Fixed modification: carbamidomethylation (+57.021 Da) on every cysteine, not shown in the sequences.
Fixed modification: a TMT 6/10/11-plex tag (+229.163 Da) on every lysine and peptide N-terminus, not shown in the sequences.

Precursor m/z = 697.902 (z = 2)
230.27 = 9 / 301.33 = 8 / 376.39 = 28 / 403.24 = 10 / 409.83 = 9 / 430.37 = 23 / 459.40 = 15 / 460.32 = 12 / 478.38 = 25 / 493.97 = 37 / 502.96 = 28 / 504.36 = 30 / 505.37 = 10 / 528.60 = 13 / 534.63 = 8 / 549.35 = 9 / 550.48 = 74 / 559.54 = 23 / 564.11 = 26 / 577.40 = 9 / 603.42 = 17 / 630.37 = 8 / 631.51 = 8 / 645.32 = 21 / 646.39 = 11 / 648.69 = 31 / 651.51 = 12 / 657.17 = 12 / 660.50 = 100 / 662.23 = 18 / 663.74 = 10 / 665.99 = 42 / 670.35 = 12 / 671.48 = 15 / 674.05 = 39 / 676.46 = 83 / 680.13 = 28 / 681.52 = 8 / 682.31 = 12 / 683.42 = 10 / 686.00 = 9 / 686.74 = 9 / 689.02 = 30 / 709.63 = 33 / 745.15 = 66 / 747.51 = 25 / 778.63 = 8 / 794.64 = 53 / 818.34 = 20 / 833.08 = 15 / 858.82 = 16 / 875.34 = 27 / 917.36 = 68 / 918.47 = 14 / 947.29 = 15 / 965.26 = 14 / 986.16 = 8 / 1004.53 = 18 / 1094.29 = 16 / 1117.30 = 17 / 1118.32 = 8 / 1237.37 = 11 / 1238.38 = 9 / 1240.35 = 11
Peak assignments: {"y5 or b4": 648.69, "precursor-H2O²⁺": 689.02, "y6 or b5": 747.51, "b2-H2O": 430.37, "b3": 549.35, "b1": 301.33}
Candidate peptides:
1) AFTVVQPTFR [fairly high]
Modifications: only the fixed ones
Molecular formula: C63[13C]4H104N15[15N]O16
Calculated mass: 1393.7921 Da
Bonds covered: 2 of 9
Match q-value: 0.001
Protein: tRNA-splicing endonuclease subunit Sen2 (TSEN2, Q8NCE0)
Position in protein: 331-340
Precursor neutral mass: 1393.789 Da
Order not fixed by the main ion series: F2-T3, V4-R10

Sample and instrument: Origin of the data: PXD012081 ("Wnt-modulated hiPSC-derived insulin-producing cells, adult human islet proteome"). Sample: Homo sapiens. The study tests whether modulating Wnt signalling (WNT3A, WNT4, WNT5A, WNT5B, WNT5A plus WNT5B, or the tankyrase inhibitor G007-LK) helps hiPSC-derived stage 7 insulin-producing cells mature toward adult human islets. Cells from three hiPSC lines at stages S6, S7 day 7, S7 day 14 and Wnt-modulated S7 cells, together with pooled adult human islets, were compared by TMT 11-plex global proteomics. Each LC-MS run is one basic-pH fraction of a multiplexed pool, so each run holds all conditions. Peptides were generated by digestion with trypsin. Instrument: Orbitrap Fusion, CID. MS2 resolution: low (0.5 m/z tolerance).